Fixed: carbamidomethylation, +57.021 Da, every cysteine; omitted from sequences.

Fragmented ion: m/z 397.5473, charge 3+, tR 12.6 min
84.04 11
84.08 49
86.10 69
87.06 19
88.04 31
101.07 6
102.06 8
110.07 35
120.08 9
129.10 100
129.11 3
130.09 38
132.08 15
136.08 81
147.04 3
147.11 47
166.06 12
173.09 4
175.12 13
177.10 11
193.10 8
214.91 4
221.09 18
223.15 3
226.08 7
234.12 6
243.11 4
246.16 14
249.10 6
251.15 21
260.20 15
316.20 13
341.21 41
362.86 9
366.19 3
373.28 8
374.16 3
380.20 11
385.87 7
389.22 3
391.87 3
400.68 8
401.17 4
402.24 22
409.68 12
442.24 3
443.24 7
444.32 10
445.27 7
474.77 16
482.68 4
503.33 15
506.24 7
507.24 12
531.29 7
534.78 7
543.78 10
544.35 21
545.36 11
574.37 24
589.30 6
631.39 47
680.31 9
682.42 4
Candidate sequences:
1) NQHEHTALLK	high
Molecular formula: C51H83N17O16; Calculated monoisotopic mass: 1189.6204 Da; Backbone bonds with an ion: 7 of 9; From protein: Large ribosomal subunit protein eL33 (A0A7M7QF19); Protein's organism: Nasonia vitripennis; Residues whose order the peaks leave open: N1-Q2, H3-E4
Fragment annotation:
84.04 11 imm E-H2O
84.08 49 imm K-NH3
86.10 69 imm L/I
87.06 19 a1
88.04 31 ?
101.07 6 imm Q
102.06 8 imm E
110.07 35 imm H
120.08 9 ?
129.10 100 y1-H2O
129.11 3 ?
130.09 38 y1-NH3
132.08 15 ?
136.08 81 ?
147.04 3 ?
147.11 47 y1
166.06 12 ?
173.09 4 ?
175.12 13 ?
177.10 11 ?
193.10 8 ?
214.91 4 ?
221.09 18 ?
223.15 3 ?
226.08 7 b2-NH3
234.12 6 ?
243.11 4 b2
246.16 14 ?
249.10 6 ?
251.15 21 ?
260.20 15 y2
316.20 13 ?
341.21 41 ?
362.86 9 ?
366.19 3 ?
373.28 8 y3
374.16 3 b6^2
380.20 11 ?
385.87 7 ?
389.22 3 ?
391.87 3 precursor-NH3^3
400.68 8 b7-H2O^2
401.17 4 ?
402.24 22 ?
409.68 12 b7^2
442.24 3 ?
443.24 7 ?
444.32 10 y4
445.27 7 ?
474.77 16 y8^2
482.68 4 ?
503.33 15 ?
506.24 7 ?
507.24 12 ?
531.29 7 ?
534.78 7 ?
543.78 10 ?
544.35 21 ?
545.36 11 y5
574.37 24 ?
589.30 6 ?
631.39 47 ?
680.31 9 ?
682.42 4 y6

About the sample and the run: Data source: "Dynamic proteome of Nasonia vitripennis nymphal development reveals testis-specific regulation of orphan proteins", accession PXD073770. Derived from Nasonia vitripennis. Peptides were generated by digestion with trypsin. Acquisition instrument: Q Exactive HF.